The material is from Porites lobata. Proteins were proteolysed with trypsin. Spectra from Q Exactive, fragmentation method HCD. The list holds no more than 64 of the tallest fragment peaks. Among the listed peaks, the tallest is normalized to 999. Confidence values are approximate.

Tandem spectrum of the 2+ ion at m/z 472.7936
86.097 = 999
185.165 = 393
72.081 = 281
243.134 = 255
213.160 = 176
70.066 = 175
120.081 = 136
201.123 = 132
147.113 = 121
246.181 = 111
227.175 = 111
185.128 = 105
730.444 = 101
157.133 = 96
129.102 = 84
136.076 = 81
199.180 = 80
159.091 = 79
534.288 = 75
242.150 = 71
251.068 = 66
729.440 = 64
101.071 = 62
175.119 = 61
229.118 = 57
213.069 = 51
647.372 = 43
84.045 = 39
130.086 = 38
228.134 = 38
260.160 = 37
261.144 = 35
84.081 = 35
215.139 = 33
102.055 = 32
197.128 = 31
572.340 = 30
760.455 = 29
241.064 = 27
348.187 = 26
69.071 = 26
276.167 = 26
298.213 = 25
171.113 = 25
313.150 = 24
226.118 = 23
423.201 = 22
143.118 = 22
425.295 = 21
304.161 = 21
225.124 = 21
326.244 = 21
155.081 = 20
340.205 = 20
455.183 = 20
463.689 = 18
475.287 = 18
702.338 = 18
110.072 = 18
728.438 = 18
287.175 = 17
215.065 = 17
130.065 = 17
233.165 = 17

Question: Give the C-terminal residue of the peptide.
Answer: Residue: lysine (K).

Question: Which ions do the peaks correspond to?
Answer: 72.081 = immonium V, 84.081 = immonium K-NH3, 86.097 = immonium L/I, 129.102 = y1-H2O, 130.086 = y1-NH3, 147.113 = y1, 157.133 = a2, 185.128 = b2, 298.213 = b3, 348.187 = y3, 534.288 = y5, 647.372 = y6, 760.455 = y7

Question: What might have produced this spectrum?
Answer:
1. LAILSVSNK	98%